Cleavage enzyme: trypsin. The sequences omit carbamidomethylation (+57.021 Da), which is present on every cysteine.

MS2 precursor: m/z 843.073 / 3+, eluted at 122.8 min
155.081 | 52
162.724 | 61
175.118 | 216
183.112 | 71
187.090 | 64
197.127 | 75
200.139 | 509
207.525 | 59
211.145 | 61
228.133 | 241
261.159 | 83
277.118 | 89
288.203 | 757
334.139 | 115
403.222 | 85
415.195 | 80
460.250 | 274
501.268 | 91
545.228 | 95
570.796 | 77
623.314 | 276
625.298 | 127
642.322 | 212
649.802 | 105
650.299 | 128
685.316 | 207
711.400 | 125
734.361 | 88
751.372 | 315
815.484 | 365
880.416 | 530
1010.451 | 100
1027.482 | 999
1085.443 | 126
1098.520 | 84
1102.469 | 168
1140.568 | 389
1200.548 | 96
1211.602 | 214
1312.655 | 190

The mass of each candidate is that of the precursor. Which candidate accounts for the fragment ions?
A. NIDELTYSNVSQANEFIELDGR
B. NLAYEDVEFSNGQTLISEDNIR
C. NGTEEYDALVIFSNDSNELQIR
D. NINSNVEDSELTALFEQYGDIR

Choice D, NINSNVEDSELTALFEQYGDIR. Count the b and y ions that match: 3 for A, 4 for B, 2 for C and 13 for D.

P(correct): 99%
Peaks accounted for:
ion	m/z
y(1)	175.12
y(2)	288.20
y(4)	460.25
y(5)	623.31
y(6)	751.37
y(7)	880.42
y(8)	1027.48
y(9)	1140.57
y(10)	1211.60
y(11)	1312.66
b(2)	228.13
b(6)	642.32
b(10)	1102.47
y(8)-NH3	1010.45
b(6)-NH3	625.30
b(10)-NH3	1085.44
a(2)	200.14
internal LF	261.16
internal FE	277.12
internal NSNV	415.20